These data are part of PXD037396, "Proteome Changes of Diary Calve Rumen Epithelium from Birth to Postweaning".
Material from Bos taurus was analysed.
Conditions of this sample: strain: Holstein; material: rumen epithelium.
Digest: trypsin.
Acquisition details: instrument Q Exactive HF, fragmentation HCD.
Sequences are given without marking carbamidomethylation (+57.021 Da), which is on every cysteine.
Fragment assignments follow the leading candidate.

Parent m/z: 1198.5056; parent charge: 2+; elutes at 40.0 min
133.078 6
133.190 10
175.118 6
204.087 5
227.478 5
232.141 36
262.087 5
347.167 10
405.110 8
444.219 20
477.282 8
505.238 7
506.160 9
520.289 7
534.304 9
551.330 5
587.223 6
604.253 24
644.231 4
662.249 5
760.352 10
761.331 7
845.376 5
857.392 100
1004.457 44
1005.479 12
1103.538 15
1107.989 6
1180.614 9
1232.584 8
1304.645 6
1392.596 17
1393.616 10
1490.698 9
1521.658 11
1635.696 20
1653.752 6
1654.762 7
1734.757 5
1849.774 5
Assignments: 175.118 = y1, 232.141 = y2, 262.087 = internal TC, 347.167 = y3, 405.110 = internal CED, 444.219 = y4, 587.223 = y5-17, 604.253 = y5, 644.231 = b6-18, 662.249 = b6, 760.352 = y7, 761.331 = y13^2+, 857.392 = y8, 1004.457 = y9, 1103.538 = y10, 1232.584 = y11, 1392.596 = y12, 1521.658 = y13, 1635.696 = y14, 1734.757 = y15, 1849.774 = y16
Rank 1: GVTCEDVNECEVFPGVCPN[+0.9840]GR
Probability: 0.99
Molecular formula: C97H150N28O37S3; Mass error: +3.7 ppm; Intensity explained: 72%; Backbone bonds with an ion: 15 of 20; Measured neutral mass: 2394.997 Da; Order not shown by the fragments: G1-E5, G15-V16